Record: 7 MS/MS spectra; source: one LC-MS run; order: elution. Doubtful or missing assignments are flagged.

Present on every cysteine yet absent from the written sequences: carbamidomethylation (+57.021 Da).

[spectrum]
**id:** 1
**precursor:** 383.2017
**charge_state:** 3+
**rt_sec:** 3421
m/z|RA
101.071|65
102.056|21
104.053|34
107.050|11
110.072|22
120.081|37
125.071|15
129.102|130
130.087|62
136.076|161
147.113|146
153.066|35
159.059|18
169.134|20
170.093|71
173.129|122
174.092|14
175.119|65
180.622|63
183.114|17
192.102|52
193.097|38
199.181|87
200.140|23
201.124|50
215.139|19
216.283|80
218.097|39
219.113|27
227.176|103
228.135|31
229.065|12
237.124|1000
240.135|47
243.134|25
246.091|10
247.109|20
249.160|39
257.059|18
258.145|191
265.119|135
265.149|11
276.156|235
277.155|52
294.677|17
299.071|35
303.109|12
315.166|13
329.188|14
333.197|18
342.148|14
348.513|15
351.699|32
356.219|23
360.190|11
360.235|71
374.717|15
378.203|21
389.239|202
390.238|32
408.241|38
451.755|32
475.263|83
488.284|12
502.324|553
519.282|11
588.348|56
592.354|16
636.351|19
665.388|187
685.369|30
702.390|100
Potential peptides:
1. NMSLNIDGKR - 90%
Share of listed intensity explained: 13%
Labelled peaks: {"y6": 702.390, "y4": 475.263, "y3": 360.235, "y1": 175.119, "y3(2+)": 180.622, "y5": 588.348, "a2": 218.097, "y7(2+)": 408.241, "M immonium": 104.053, "y6(2+)": 351.699, "y8(2+)": 451.755, "y6-NH3": 685.369, "y5(2+)": 294.677, "b2-NH3": 229.065, "b2": 246.091}

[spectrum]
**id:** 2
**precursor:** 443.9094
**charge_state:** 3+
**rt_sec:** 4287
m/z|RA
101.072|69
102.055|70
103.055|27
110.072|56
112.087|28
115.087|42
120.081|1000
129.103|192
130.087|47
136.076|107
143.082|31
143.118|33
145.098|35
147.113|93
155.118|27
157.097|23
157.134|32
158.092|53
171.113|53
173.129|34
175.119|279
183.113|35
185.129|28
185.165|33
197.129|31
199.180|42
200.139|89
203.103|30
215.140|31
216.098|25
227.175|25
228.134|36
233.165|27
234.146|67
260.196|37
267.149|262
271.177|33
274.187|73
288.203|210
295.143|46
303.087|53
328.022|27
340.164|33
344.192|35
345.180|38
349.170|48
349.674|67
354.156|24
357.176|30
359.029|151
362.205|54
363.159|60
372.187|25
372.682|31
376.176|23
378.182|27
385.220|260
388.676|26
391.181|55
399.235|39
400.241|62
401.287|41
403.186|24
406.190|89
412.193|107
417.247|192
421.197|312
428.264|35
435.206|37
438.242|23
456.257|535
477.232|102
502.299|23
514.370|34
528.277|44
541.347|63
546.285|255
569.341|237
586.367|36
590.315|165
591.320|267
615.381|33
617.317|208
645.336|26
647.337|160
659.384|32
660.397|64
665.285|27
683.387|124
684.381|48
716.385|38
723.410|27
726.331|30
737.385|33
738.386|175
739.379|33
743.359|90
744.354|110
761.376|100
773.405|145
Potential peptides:
1. RIDALNTEELR - 99%
Share of listed intensity explained: 33%
Labelled peaks: {"b4": 456.257, "y1": 175.119, "b3": 385.220, "y4": 546.285, "b5": 569.341, "y2": 288.203, "y3": 417.247, "y5": 647.337, "b6": 683.387, "y6-NH3": 744.354, "y6": 761.376, "E immonium": 102.055, "a5": 541.347, "y1-NH3": 158.092, "y4-H2O": 528.277, "y3-H2O": 399.235, "a4": 428.264, "y2-NH3": 271.177, "y6-NH3(2+)": 372.682, "R-NH3 immonium": 112.087, "y6-H2O(2+)": 372.187, "b4-H2O": 438.242}

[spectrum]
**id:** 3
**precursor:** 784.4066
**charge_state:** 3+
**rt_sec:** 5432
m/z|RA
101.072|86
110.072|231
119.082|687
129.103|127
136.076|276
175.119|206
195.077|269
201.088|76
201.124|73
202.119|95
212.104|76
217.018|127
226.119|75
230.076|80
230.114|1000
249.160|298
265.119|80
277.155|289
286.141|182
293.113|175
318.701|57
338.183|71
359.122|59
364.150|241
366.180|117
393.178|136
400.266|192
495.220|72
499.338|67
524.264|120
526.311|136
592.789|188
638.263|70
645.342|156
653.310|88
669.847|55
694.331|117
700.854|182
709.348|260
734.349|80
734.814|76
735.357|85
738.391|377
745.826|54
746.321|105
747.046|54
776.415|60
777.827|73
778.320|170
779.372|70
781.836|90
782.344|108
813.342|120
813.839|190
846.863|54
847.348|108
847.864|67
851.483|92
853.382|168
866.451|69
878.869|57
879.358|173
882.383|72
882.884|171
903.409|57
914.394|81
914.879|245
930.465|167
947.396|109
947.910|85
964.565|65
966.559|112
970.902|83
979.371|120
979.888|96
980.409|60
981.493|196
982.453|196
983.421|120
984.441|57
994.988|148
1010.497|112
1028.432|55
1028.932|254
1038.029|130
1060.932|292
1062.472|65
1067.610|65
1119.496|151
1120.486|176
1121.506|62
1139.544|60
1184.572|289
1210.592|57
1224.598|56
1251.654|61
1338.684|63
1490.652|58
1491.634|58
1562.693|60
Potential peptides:
1. LYISQESDKDAHLIPDHTIR - 90%
Share of listed intensity explained: 18%
Labelled peaks: {"y6": 738.391, "a2": 249.160, "b2": 277.155, "Y immonium": 136.076, "H immonium": 110.072, "y1": 175.119, "y17(2+)": 981.493, "y4": 526.311, "y18(2+)": 1038.029, "b12(2+)": 694.331, "y7": 851.483, "Q immonium": 101.072, "y8": 964.565}
Apparently also in the isolation window: TQYEAMASSNM[Oxidation]HEAEEWYR [z=3] - b2 230.114, y2 338.183, b3 393.178, y3 524.264, y4 653.310, y5 782.344, y6 853.382

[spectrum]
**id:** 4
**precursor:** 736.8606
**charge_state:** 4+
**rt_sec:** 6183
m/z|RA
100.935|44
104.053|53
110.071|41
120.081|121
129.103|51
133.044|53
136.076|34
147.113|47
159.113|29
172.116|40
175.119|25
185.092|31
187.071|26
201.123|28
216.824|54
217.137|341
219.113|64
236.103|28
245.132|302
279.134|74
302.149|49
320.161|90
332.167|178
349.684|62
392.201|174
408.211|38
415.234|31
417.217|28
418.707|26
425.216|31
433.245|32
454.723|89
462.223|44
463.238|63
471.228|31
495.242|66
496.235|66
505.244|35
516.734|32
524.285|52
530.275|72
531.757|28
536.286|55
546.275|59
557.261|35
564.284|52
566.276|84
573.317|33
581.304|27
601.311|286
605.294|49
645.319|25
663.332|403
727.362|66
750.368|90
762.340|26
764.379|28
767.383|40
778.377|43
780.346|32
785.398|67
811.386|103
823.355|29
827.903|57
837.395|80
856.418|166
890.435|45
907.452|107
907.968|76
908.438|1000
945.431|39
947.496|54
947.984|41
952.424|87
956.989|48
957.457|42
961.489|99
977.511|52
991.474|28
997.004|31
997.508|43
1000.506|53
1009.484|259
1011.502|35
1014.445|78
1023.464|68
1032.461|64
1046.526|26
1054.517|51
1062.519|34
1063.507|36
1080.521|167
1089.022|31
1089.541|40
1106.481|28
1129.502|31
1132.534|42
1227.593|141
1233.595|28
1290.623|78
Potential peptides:
1. RFPEAPSCSVSISHVGPIADSSPASSSSK - 99%
Share of listed intensity explained: 44%
Labelled peaks: {"y7": 663.332, "b5": 601.311, "y7(2+)": 332.167, "y22(2+)": 1080.521, "b16(2+)": 856.418, "F immonium": 120.081, "y19(2+)": 907.452, "b18(2+)": 961.489, "y8": 750.368, "y10": 952.424, "y6": 566.276, "y9": 837.395, "b9-H2O": 1014.445, "y14": 1290.623, "b4": 530.275, "y11": 1023.464, "b7": 785.398, "y5": 495.242, "b9": 1032.461, "b6(2+)": 349.684, "b15(2+)": 827.903, "C(cam) immonium": 133.044, "y21(2+)": 1000.506, "b20(2+)": 1054.517, "y1-H2O": 129.103, "y20(2+)": 956.989, "y1": 147.113, "b14(2+)": 778.377, "b19(2+) iso1": 997.508, "b22-H2O(2+)": 1132.534, "y20-H2O(2+)": 947.984, "H immonium": 110.071, "b7-H2O": 767.383, "b8": 945.431, "y4": 408.211, "b10-H2O(2+)": 557.261, "a5": 573.317, "b9(2+)": 516.734, "b19(2+)": 997.004, "internal SISH": 425.216, "b21-H2O(2+)": 1089.022, "internal PS": 185.092, "y13": 1233.595, "internal SI": 201.123, "internal AD": 187.071, "y7-H2O": 645.319}

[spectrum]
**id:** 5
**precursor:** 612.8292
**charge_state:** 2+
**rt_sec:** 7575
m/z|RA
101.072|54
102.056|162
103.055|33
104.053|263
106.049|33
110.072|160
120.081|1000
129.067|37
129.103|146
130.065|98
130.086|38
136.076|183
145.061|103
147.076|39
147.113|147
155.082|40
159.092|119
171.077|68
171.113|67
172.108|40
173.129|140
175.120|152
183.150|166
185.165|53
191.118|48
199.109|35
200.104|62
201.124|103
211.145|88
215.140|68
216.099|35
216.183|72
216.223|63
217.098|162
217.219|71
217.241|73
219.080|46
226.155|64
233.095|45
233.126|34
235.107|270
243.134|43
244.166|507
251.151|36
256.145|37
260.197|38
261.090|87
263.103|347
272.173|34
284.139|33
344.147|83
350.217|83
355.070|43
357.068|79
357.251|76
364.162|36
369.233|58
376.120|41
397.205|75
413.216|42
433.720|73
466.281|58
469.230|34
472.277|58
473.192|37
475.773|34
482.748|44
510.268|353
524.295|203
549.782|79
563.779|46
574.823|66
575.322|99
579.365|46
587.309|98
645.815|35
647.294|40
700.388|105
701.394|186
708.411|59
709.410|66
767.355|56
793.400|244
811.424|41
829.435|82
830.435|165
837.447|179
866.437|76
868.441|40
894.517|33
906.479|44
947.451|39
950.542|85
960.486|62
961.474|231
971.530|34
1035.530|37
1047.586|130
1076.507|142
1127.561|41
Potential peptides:
1. QAMMQLYVLK - 90%
Share of listed intensity explained: 10%
Labelled peaks: {"M immonium": 104.053, "Y immonium": 136.076, "y1": 147.113, "y1-H2O": 129.103, "b2": 200.104, "a1": 101.072, "a2": 172.108, "b8-H2O": 947.451, "y2": 260.197, "y1-NH3": 130.086, "y7": 894.517}
Apparently also in the isolation window: SGAQATWTELPWPHEK [z=3] - b2 145.061, b3 216.099, y3 413.216, y4 510.268, y6 793.400, y7 906.479, y8 1035.530

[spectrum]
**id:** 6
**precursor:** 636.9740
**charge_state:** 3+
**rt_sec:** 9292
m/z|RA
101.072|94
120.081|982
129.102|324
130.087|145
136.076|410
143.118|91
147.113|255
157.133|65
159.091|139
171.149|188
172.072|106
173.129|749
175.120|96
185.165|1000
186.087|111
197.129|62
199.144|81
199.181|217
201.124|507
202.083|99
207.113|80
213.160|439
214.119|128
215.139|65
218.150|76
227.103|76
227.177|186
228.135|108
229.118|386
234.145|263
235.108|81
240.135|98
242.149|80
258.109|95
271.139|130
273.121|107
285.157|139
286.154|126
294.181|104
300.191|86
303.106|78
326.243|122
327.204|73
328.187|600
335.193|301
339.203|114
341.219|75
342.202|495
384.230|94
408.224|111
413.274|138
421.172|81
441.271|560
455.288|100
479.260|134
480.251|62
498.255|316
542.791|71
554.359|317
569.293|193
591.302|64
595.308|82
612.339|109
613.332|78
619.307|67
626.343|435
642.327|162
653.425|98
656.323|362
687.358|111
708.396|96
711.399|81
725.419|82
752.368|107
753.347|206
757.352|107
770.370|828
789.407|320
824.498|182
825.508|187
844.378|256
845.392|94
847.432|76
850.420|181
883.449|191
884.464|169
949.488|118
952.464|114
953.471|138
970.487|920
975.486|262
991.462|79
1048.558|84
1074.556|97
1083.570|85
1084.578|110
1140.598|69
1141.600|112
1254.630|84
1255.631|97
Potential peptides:
1. VVQEYIDAFSDYANFK - 99%
Share of listed intensity explained: 19%
Labelled peaks: {"F immonium": 120.081, "Y immonium": 136.076, "y1-H2O": 129.102, "y7": 844.378, "y1": 147.113, "a2": 171.149, "y5": 642.327, "y1-NH3": 130.087, "y4": 479.260, "y3": 408.224, "y6": 757.352, "y2": 294.181, "y4(2+)": 240.135, "Q immonium": 101.072, "b2": 199.144, "y8": 991.462, "b7": 847.432, "b3": 327.204, "b5": 619.307}
Apparently also in the isolation window: VLDLIVNGISINSAYTSK [z=3] - b2 213.160, y2 234.145, b3 328.187, y3 335.193, b4 441.271, y4 498.255, b5 554.359, y5 569.293, b6 653.425, y6 656.323, y7 770.370, y8 883.449, y9 970.487, y10 1083.570, y11 1140.598, y12 1254.630

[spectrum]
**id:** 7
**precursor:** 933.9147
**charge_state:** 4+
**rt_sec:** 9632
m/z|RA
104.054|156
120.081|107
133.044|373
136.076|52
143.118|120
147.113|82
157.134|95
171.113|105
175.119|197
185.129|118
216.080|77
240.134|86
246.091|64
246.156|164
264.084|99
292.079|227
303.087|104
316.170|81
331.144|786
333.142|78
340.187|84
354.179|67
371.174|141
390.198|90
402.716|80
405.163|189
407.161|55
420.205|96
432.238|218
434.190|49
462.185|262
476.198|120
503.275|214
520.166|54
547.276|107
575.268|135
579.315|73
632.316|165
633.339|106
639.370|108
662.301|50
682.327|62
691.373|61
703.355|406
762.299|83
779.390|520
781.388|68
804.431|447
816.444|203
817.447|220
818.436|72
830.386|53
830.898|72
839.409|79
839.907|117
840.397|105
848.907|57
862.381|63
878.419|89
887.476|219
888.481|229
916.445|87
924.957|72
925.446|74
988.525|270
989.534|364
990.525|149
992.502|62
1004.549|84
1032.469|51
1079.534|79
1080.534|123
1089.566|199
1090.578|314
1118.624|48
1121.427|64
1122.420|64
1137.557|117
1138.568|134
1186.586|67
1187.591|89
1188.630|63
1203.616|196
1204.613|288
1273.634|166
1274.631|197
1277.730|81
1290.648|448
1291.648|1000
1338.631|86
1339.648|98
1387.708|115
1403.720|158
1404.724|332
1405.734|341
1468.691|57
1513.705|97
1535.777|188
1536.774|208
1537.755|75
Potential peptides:
1. AIMMASQSLMCGHQDVMVAGGMESMSNVPYVMNR - 60%
2. other - 40%
Labelled peaks: {"y6": 779.390, "C(cam) immonium": 133.044, "y1": 175.119, "M immonium": 104.054, "b2": 185.129, "y3": 420.205, "a2": 157.134, "y6(2+)": 390.198, "b3": 316.170, "y9": 1079.534, "y8": 992.502, "Y immonium": 136.076}
Apparently also in the isolation window: AVCMLSNTTAIAEAWAR [z=2] - b2 171.113, y2 246.156, b3 331.144, y3 432.238, b4 462.185, y4 503.275, b5 575.268, y5 632.316, b6 662.301, y6 703.355, y7 816.444, y8 887.476, y9 988.525, y10 1089.566, y11 1203.616, y12 1290.648

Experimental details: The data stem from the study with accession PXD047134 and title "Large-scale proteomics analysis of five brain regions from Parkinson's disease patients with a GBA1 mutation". Sample origin: Homo sapiens. Recorded for this sample: material: brain tissue; clinical group: idiopathic Parkinson's disease. The proteins had been digested by trypsin. Fragmentation by HCD; spectra measured on Q Exactive HF.